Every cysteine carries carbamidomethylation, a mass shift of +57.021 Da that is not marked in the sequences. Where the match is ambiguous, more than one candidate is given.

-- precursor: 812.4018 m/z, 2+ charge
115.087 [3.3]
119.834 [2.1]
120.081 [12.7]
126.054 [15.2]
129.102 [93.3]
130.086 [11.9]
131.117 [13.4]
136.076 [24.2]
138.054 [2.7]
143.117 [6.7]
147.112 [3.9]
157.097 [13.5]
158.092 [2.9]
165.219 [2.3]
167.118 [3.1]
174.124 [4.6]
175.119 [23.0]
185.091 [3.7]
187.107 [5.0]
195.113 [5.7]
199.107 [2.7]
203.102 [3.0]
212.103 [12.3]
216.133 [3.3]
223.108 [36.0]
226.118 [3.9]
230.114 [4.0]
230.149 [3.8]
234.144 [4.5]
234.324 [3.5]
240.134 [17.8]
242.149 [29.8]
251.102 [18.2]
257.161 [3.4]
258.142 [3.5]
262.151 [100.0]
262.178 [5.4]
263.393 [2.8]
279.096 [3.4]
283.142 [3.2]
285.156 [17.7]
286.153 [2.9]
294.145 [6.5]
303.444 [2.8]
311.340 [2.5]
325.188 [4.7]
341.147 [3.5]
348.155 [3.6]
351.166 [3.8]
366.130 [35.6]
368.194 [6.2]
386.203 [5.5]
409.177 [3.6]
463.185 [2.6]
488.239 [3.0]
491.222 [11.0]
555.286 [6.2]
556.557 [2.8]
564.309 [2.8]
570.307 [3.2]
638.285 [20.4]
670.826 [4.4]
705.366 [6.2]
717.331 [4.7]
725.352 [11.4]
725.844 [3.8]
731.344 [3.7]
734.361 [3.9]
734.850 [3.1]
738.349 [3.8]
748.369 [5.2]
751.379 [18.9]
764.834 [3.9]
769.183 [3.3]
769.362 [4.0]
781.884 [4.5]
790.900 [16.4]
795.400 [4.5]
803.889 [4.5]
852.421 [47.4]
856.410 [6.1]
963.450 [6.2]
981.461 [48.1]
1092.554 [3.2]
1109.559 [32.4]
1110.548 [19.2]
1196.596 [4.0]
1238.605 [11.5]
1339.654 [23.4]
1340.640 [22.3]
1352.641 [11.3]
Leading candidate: (carb)-LQTEKETLFNDSR (near certain)
Molecular formula: C68H110N20O26 | Precursor mass error: -0.6 ppm | Matched intensity: 55% | Bond coverage: 11 of 12 | Protein: GRIP1-associated protein 1 (GRIPAP1, Q4V328) | Residues: 245-257 | Species: Homo sapiens | Precursor neutral mass: 1622.789 Da
Explained peaks: imm(F) at 120.081, a1 at 129.102, b1 at 157.097, y1-NH3 at 158.092, y1 at 175.119, internal-QT-H2O at 212.103, internal-QT at 230.114, a2 at 257.161, y2 at 262.151, b2 at 285.156, b3-H2O at 368.194, b3 at 386.203, internal-TEKE at 488.239, y4 at 491.222, y9++ at 555.286, y5 at 638.285, b12++ at 725.352, y12-NH3++ at 725.844, y12++ at 734.361, y6 at 751.379, prec-NH3++ at 803.889, y7 at 852.421, b7-NH3 at 856.410, y8-H2O at 963.450, y8 at 981.461, y9 at 1109.559, y10 at 1238.605, y11 at 1339.654

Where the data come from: Taxonomy: Homo sapiens. Sample conditions: material: lung tissue; clinical group: adjacent non-tumor lung; method: label-free LC-MS/MS, Q Exactive, basic reversed-phase fractionation; fraction: bRPLC fraction 06. The peptides come from proteins digested with trypsin. Which fragmentation method? HCD.